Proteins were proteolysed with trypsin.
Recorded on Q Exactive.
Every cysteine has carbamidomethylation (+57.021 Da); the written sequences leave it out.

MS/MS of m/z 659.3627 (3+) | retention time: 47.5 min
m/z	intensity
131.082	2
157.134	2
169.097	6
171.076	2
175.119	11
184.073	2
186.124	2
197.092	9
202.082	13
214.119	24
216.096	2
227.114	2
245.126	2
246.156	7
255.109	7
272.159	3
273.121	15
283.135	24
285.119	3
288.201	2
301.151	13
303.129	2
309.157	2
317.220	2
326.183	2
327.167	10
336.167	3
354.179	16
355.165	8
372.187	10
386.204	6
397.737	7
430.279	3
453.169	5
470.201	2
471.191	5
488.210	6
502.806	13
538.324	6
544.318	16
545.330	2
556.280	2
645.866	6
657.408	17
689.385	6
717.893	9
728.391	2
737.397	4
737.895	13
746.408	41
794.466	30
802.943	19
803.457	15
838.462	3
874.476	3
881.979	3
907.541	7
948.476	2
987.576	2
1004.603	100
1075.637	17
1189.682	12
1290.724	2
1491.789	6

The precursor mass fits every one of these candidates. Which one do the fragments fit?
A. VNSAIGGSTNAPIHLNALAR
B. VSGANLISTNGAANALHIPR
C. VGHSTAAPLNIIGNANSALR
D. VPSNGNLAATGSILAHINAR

A = VNSAIGGSTNAPIHLNALAR.

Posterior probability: 99%
Assigned peaks: 169.10 int. AP, 175.12 y1, 184.07 int. NS-18, 186.12 a2, 197.09 b2-17, 202.08 int. NS, 214.12 b2, 216.10 int. TN, 246.16 y2, 255.11 int. NSA-18, 272.16 int. SAI, 273.12 int. NSA, 283.14 b3-18, 285.12 int. STN-18, 301.15 b3, 303.13 int. STN, 354.18 b4-18, 355.17 b4-17, 372.19 b4, 386.20 int. NSAI, 397.74 y7^2, 430.28 y4, 502.81 y9^2, 538.32 y10^2, 544.32 y5, 645.87 y12^2, 657.41 y6, 689.39 y13^2, 717.89 y14^2, 737.40 y15-18^2, 737.90 y15-17^2, 746.41 y15^2, 794.47 y7, 802.94 y16^2, 838.46 y17^2, 881.98 y18^2, 907.54 y8, 987.58 y9-17, 1004.60 y9, 1075.64 y10, 1189.68 y11, 1290.72 y12, 1491.79 y15